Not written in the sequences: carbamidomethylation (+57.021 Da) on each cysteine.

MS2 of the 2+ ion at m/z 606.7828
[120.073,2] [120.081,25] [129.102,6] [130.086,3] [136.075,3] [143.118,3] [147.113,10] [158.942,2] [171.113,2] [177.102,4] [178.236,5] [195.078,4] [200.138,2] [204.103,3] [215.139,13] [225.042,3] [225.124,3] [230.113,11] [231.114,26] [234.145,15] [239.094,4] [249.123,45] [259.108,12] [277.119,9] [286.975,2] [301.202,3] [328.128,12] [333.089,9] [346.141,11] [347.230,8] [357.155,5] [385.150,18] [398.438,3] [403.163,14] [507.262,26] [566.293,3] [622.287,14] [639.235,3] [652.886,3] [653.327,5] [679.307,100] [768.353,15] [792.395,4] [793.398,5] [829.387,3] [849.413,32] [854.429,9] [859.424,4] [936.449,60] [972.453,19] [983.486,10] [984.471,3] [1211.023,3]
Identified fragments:
m/z 120.081: imm(F)
m/z 129.102: y1-H2O
m/z 130.086: y1-NH3
m/z 143.118: int. GL-CO
m/z 147.113: y1
m/z 171.113: int. GL
m/z 234.145: y2
m/z 249.123: a2
m/z 259.108: b2-H2O
m/z 277.119: b2
m/z 333.089: int. GN(+0.98)C
m/z 346.141: b3-H2O
m/z 347.230: y3
m/z 403.163: b4-H2O
m/z 507.262: y4
m/z 622.287: y5
m/z 679.307: y6
m/z 792.395: y7
m/z 849.413: y8
m/z 936.449: y9
Sequence: EFSGLGN(+0.98)CLSK
Match confidence: 99%
Other candidates: none
Modified residues: deamidation on N7; Elemental formula: C51H81N13O19S; Calculated mass: 1211.5492 Da; Mass error: +1.5 ppm; Cleavages seen: 9 of 10; Species: Trichoplusia ni; Measured neutral mass: 1211.551 Da

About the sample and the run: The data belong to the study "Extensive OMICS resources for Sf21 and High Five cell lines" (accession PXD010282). Species in the dataset: Spodoptera frugiperda and Trichoplusia ni. Experimental condition: strain: High Five; material: cells; extract: tryptic peptides, high pH reversed-phase prefractionated; method: MaxQuant Andromeda peak list, HCD FTMS. Digest: trypsin. Fragment m/z values are singly charged equivalents where a charge could be assigned, and as recorded otherwise.